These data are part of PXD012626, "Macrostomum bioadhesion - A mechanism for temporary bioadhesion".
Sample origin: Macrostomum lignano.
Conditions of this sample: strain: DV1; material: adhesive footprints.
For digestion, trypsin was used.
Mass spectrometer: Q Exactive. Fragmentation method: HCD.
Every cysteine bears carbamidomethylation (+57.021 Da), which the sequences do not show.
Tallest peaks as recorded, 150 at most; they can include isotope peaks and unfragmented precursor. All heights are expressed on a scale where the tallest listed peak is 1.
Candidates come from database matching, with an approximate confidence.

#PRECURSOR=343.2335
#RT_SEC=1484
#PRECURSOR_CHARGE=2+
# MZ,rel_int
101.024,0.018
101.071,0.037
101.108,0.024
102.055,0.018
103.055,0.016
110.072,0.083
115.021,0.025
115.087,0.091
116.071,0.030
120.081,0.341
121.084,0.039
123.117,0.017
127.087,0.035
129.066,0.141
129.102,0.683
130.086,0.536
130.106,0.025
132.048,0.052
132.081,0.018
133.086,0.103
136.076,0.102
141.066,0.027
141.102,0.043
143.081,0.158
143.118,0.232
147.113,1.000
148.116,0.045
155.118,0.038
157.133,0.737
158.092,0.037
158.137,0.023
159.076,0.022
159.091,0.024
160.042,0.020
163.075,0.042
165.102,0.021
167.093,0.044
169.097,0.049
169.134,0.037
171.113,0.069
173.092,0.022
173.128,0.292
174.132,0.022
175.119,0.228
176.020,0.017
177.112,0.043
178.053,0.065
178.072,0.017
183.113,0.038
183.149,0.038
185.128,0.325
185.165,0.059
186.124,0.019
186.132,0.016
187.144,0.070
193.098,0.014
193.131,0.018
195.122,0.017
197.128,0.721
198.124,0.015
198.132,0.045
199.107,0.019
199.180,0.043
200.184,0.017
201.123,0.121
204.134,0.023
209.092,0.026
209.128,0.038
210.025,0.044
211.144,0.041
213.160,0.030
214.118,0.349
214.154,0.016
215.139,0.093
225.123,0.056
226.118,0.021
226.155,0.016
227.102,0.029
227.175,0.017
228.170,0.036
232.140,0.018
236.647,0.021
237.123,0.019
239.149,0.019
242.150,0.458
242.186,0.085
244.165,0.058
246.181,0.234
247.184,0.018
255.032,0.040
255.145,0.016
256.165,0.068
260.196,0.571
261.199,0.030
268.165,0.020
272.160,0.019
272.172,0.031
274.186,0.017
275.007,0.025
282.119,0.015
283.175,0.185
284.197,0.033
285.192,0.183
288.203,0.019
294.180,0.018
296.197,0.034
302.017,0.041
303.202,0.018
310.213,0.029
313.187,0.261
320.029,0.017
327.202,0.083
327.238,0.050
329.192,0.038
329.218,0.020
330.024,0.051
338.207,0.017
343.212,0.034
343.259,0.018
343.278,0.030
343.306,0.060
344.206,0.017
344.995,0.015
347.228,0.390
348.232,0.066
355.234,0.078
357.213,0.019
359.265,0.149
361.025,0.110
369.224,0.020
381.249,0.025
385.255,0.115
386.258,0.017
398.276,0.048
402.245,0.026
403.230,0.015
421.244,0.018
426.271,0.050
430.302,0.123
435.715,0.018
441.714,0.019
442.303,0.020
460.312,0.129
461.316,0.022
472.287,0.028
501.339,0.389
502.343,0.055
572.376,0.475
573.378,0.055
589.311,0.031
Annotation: [(101.108, "imm. K"), (129.102, "y1-H2O"), (130.086, "y1-NH3"), (130.106, "y1-H2O isotope"), (147.113, "y1"), (148.116, "y1 isotope"), (157.133, "a2"), (158.137, "a2 isotope"), (185.128, "b2"), (186.132, "b2 isotope"), (214.118, "internal AAA"), (228.170, "a3"), (242.150, "internal AAV"), (242.186, "y2-H2O"), (256.165, "b3"), (260.196, "y2"), (261.199, "y2 isotope"), (284.197, "internal AVL"), (313.187, "internal AAAV"), (327.202, "b4"), (355.234, "internal AAVL"), (359.265, "y3"), (398.276, "a5"), (426.271, "b5"), (430.302, "y4"), (501.339, "y5"), (502.343, "y5 isotope"), (572.376, "y6"), (573.378, "y6 isotope")]
Hits:
1. LAAAVLK 0.70
2. IAAAVLK 0.30
The I/L forms fit the peaks equally well.
Observed mass: 684.452 Da